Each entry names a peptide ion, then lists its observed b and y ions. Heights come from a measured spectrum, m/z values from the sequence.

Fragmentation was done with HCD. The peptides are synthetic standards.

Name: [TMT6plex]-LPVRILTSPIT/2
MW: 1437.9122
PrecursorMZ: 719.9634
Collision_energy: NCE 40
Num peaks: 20
120.066 4 y1
233.150 9 y2
330.202 19 y3
343.254 100 b1
404.784 5 b5²⁺
417.234 3 y4
440.307 3 b2
461.326 7 b6²⁺
511.850 7 b7²⁺
539.375 8 b3
555.366 16 b8²⁺
603.892 12 b9²⁺
660.434 6 b10²⁺
695.477 3 b4
808.561 1 b5
900.551 1 y8
921.645 1 b6
1022.692 2 b7
1096.672 27 y10
1109.724 5 b8

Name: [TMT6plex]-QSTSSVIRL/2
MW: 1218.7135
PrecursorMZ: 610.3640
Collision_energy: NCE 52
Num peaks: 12
132.102 3 y1
288.203 41 y2
358.229 86 b1
401.287 12 y3
445.261 44 b2
500.355 4 y4
546.308 49 b3
587.388 5 y5
633.341 85 b4
720.373 100 b5
819.441 10 b6
862.499 6 y8

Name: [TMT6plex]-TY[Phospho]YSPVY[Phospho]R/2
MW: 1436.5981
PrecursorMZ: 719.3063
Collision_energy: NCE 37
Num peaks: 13
175.119 100 y1
331.218 27 b1
418.149 27 y2
517.217 3 y3
574.248 18 b2
614.270 50 y4
701.302 33 y5
737.311 20 b3
824.343 41 b4
864.365 18 y6
921.396 2 b5
1020.464 23 b6
1107.395 9 y7

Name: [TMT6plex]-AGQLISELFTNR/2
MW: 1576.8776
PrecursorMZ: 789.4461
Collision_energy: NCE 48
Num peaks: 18
175.119 47 y1
289.162 10 y2
301.207 30 b1
358.229 30 b2
390.210 10 y3
486.287 100 b3
537.278 6 y4
599.371 69 b4
650.362 14 y5
712.456 19 b5
779.405 1 y6
799.488 14 b6
866.437 5 y7
928.530 17 b7
979.521 3 y8
1041.614 2 b8
1092.605 2 y9
1277.685 2 y11

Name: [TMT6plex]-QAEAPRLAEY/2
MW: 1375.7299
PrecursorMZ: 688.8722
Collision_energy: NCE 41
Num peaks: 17
182.081 9 y1
311.124 2 y2
358.229 42 b1
429.266 27 b2
441.753 21 b6²⁺
498.295 3 b7²⁺
533.814 4 b8²⁺
558.308 91 b3
598.335 7 b9²⁺
629.346 100 b4
651.346 3 y5
726.398 5 b5
748.399 20 y6
819.436 39 y7
882.500 2 b6
948.479 8 y8
1019.516 24 y9

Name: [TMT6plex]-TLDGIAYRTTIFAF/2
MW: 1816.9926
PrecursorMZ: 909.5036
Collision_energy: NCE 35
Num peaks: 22
166.086 8 y1
237.123 9 y2
331.218 42 b1
384.192 5 y3
444.302 17 b2
559.329 100 b3
560.322 19 b8²⁺
616.350 15 b4
661.369 16 b10²⁺
717.911 18 b11²⁺
729.434 32 b5
744.398 13 y13²⁺
791.446 40 b12²⁺
800.472 49 b6
826.964 32 b13²⁺
963.535 15 b7
1018.536 6 y8
1089.573 11 y9
1202.657 4 y10
1259.678 97 y11
1374.705 18 y12
1487.789 16 y13

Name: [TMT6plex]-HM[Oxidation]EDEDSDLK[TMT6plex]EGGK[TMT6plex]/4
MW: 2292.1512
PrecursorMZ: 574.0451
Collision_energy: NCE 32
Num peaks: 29
184.118 3 b1²⁺
217.152 8 y2²⁺
257.636 26 b2²⁺
322.157 32 b3²⁺
367.229 46 b1
376.276 14 y1
379.671 100 b4²⁺
433.297 26 y2
444.192 42 b5²⁺
488.813 98 y5²⁺
490.319 58 y3
501.705 68 b6²⁺
514.265 9 b2
545.221 21 b7²⁺
545.355 80 y6²⁺
558.940 17 b10³⁺
602.735 50 b8²⁺
602.869 70 y7²⁺
619.361 48 y4
643.307 7 b3
646.385 99 y8²⁺
703.898 90 y9²⁺
758.334 10 b4
768.419 48 y10²⁺
825.933 38 y11²⁺
887.377 7 b5
890.454 11 y12²⁺
1002.404 8 b6
1204.463 6 b8

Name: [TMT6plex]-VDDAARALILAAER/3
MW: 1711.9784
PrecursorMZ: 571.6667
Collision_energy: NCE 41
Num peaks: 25
175.119 100 y1
304.162 5 y2
329.239 11 b1
375.199 8 y3
429.238 19 b6²⁺
444.266 31 b2
446.236 24 y4
464.756 6 b7²⁺
506.817 2 y9²⁺
521.298 16 b8²⁺
559.292 89 b3
577.854 91 y11²⁺
630.330 28 b4
634.382 29 b10²⁺
635.367 32 y12²⁺
669.901 27 b11²⁺
672.404 27 y6
692.881 7 y13²⁺
701.367 12 b5
705.419 10 b12²⁺
769.941 14 b13²⁺
785.488 18 y7
856.525 21 y8
1041.589 1 b8
1154.673 1 b9

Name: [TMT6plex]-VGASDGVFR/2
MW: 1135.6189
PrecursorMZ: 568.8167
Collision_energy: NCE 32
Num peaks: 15
175.119 32 y1
322.187 3 y2
329.239 22 b1
386.260 5 b2
457.297 6 b3
478.277 100 y4
544.329 4 b4
593.304 2 y5
659.356 79 b5
680.336 4 y6
716.378 24 b6
751.373 4 y7
808.395 37 y8
815.446 39 b7
962.514 18 b8

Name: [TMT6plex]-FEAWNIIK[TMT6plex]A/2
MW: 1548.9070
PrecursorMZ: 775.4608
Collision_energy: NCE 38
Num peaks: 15
377.239 54 b1
447.313 90 y2
506.281 100 b2
560.397 62 y3
577.318 88 b3
673.481 28 y4
730.937 56 b8²⁺
763.398 45 b4
787.524 43 y5
877.441 96 b5
973.603 33 y6
990.525 66 b6
1044.640 27 y7
1103.609 40 b7
1173.683 21 y8

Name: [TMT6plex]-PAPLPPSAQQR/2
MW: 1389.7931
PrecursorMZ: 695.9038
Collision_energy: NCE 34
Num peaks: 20
175.119 25 y1
303.178 4 y2
327.223 4 b1
392.209 4 y7²⁺
398.260 100 b2
431.236 2 y3
495.313 6 b3
502.273 2 y4
532.796 1 y10²⁺
608.397 75 b4
686.358 10 y6
705.450 2 b5
783.411 56 y7
889.534 3 b7
896.495 5 y8
960.572 7 b8
993.548 82 y9
1064.585 14 y10
1088.630 5 b9
1216.689 6 b10

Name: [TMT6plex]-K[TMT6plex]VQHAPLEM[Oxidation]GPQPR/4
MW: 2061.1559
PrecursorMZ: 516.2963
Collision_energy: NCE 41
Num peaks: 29
175.119 6 y1
249.145 4 y4²⁺
272.172 17 y2
294.218 4 b1²⁺
317.876 19 b4³⁺
341.555 12 b5³⁺
343.752 13 b2²⁺
373.906 4 b6³⁺
400.230 4 y3
407.781 100 b3²⁺
411.601 1 b7³⁺
454.615 1 b8³⁺
476.311 91 b4²⁺
497.283 16 y4
511.829 63 b5²⁺
520.763 2 y9²⁺
554.305 32 y5
560.356 6 b6²⁺
587.428 5 b1
616.898 5 b7²⁺
681.419 3 b8²⁺
686.497 4 b2
701.340 6 y6
814.555 10 b3
830.383 5 y7
943.467 3 y8
951.614 2 b4
1022.651 2 b5
1040.519 1 y9